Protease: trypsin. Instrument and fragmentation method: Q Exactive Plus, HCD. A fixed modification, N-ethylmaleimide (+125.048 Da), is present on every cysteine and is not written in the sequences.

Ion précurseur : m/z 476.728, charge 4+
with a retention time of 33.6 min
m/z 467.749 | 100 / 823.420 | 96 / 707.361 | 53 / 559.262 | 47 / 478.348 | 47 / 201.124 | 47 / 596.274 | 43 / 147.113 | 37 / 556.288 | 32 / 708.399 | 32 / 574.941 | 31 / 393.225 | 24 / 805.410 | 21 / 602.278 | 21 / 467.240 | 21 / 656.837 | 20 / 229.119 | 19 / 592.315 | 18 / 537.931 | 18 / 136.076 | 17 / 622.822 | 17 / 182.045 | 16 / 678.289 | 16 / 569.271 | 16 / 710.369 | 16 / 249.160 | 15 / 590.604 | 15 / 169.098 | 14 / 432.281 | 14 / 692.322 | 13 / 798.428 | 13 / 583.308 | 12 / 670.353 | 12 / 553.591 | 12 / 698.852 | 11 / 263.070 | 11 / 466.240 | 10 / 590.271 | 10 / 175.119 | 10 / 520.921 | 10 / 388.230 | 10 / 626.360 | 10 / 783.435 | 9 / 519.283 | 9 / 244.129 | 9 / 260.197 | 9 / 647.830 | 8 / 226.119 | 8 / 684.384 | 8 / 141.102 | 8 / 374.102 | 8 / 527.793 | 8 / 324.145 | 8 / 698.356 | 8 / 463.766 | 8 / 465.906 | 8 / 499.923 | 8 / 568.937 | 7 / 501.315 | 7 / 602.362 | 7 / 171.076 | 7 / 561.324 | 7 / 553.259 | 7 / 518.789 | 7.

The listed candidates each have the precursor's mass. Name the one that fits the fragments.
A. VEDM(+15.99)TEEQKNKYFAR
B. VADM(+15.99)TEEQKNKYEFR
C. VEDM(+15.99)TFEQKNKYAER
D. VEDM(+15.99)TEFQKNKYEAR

Answer: A
Count of matched b and y ions: 14 for A, 3 for B, 9 for C and 10 for D.

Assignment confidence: 99%
Ion assignments:
136.076: immonium Y
175.119: y1
201.124: a2
229.119: b2
393.225: y3
463.766: y7 2+
519.283: y8-NH3 2+
520.921: y12 3+
527.793: y8 2+
556.288: y4
559.262: y13 3+
583.308: y9-H2O 2+
592.315: y9 2+
602.278: y14 3+
647.830: y10-H2O 2+
656.837: y10 2+
684.384: y5
698.356: y11-H2O 2+
698.852: y11-NH3 2+
707.361: y11 2+
798.428: y6
Likely interfering peptide: KDFETALK, 2+, precursor 476.26. Ions: y1 147.113, b2 244.129, y2 260.197, y4 432.281, y5 561.324, b6 692.322, b7 805.410, y7 823.420